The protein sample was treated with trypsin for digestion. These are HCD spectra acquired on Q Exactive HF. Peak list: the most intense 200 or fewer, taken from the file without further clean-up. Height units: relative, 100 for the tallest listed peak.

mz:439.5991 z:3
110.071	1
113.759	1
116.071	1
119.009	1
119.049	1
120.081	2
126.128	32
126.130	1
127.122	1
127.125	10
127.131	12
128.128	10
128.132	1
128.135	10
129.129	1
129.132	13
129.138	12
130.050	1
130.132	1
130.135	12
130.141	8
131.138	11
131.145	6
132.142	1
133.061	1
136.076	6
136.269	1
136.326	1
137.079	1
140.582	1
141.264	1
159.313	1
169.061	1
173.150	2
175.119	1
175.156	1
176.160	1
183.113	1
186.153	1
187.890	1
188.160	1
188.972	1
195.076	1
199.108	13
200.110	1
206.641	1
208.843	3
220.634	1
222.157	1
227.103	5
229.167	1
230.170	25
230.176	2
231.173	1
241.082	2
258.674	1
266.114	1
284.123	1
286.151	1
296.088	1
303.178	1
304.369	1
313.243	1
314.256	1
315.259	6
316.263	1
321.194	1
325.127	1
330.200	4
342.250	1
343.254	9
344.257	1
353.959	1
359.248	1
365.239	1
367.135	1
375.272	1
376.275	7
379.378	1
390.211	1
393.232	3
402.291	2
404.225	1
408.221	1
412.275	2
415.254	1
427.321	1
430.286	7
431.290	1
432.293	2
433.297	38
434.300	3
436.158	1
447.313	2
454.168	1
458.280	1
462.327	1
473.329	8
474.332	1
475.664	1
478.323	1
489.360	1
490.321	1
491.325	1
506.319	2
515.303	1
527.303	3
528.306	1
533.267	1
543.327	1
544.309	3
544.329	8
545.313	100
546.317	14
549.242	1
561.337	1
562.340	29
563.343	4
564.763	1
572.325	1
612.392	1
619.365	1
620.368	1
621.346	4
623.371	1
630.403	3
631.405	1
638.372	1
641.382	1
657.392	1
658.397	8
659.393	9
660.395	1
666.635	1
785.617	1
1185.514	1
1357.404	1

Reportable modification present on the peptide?
Yes: a TMT 6/10/11-plex tag on the N-terminus and a TMT 6/10/11-plex tag on K8.

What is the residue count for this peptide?
Its length is 8 residues.

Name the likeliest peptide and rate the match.
[+229.1629]-LSDIPEGK[+229.1629] (confident, 99%)

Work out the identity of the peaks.
126.128	reporter ion
126.130	reporter ion
127.122	reporter ion
127.125	reporter ion
127.131	reporter ion
128.128	reporter ion
128.132	reporter ion
128.135	reporter ion
129.129	reporter ion
129.132	reporter ion
129.138	reporter ion
130.132	reporter ion
130.135	reporter ion
130.141	reporter ion
131.138	reporter ion
131.145	reporter ion
132.142	reporter ion+i
199.108	internal PE-CO
200.110	internal PE-CO+i
227.103	internal PE
230.170	intact tag
231.173	intact tag+i
266.114	internal PEG-H2O
284.123	internal PEG
315.259	a1
316.263	a1+i
321.194	y4-H2O²⁺
330.200	y4²⁺
343.254	b1
344.257	b1+i
359.248	y1-NH3
376.275	y1
402.291	a2
412.275	b2-H2O
430.286	b2
431.290	b2+i
433.297	y2
434.300	y2+i
527.303	b3-H2O
528.306	b3-H2O+i
544.329	y3-H2O
545.313	b3
546.317	b3+i
562.340	y3
563.343	y3+i
630.403	a4
631.405	a4+i
641.382	y4-H2O
658.397	b4
659.393	y4
660.395	y4+i

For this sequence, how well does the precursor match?
theoretical_mz=439.5990; error=+0.1 ppm.

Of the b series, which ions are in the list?
b1, b2, b3 and b4.

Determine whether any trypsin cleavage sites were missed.
No missed cleavages.